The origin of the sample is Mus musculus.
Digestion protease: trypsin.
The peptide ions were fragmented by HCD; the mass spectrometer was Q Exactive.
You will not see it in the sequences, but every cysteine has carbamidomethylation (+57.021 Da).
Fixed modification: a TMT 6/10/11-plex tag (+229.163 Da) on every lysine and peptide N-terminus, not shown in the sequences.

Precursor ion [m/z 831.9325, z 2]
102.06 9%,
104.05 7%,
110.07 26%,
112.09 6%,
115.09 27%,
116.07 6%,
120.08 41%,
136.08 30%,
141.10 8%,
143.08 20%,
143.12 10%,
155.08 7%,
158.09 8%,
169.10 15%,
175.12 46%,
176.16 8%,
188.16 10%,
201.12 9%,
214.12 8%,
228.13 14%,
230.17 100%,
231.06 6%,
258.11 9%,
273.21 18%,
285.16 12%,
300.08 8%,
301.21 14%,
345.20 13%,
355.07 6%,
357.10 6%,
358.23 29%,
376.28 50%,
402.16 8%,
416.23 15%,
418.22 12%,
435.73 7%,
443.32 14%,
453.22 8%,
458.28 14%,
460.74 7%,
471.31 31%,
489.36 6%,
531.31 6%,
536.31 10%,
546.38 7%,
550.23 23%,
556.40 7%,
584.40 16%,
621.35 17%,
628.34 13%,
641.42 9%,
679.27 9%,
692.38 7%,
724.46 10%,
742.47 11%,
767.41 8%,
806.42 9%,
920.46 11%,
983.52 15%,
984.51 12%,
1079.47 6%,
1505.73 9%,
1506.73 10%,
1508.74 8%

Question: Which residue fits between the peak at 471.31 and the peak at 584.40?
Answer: The distance between the peaks is 113.09, which fits the residue mass of leucine or isoleucine (L/I), 113.08.

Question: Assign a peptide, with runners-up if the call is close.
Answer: AGLLGTLEEMRDE (prob. 0.99)

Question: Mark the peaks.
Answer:
* 102.06 = imm(E)
* 104.05 = imm(M)
* 112.09 = imm(R-NH3)
* 230.17 = cleaved tag
* 273.21 = a1
* 301.21 = b1
* 358.23 = b2
* 402.16 = y3-NH3
* 443.32 = a3
* 471.31 = b3
* 550.23 = y4
* 556.40 = a4
* 584.40 = b4
* 641.42 = b5
* 679.27 = y5
* 692.38 = b11-NH3^2+
* 724.46 = b6-H2O
* 742.47 = b6
* 1079.47 = y9

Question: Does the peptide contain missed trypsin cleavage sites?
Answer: Count: 1. Location: after R11.

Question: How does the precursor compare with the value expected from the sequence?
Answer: That is an error of +0.4 ppm, since the calculated m/z is 831.9321.

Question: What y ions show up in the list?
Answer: y4, y5 and y9.